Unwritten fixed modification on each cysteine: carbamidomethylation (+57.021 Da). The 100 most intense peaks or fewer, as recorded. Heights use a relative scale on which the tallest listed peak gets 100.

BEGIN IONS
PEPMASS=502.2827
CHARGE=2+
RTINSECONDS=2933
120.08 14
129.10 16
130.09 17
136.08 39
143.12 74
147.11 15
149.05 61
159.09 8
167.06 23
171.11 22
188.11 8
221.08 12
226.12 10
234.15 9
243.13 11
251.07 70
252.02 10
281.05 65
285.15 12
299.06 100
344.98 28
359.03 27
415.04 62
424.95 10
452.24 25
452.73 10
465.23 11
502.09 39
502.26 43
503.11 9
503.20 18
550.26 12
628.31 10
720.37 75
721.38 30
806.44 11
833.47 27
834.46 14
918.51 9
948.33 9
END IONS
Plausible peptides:
  GIIGINAMSK | near certain
Elemental formula: C43H78N12O13S
Theoretical neutral mass: 1002.5532 Da
Precursor mass error: -2.3 ppm
Share of listed intensity explained: 28%
Protein: DNA, SC003 (AO090003000638, Q2UKW9)
Protein positions: 581-590
Taxon: Aspergillus oryzae
Observed mass: 1002.551 Da
Residues whose order the peaks leave open: G1-I2, G4-I5, N6-M8
Assignments: 129.10 -> y1-H2O | 130.09 -> y1-NH3 | 143.12 -> a2 | 147.11 -> y1 | 171.11 -> b2 | 234.15 -> y2 | 550.26 -> y5 | 720.37 -> y7 | 721.38 -> y7+i | 833.47 -> y8

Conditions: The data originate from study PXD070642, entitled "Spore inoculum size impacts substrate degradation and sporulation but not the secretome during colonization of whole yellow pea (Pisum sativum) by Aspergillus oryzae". Species listed for the study: Lathyrus oleraceus and Aspergillus oryzae RIB40. Sample conditions: material: aqueous extract of colonized pea; time: 7 days; medium: whole yellow pea (solid-state fermentation). Protein digestion was performed with trypsin. These spectra were measured on Orbitrap Exploris 480.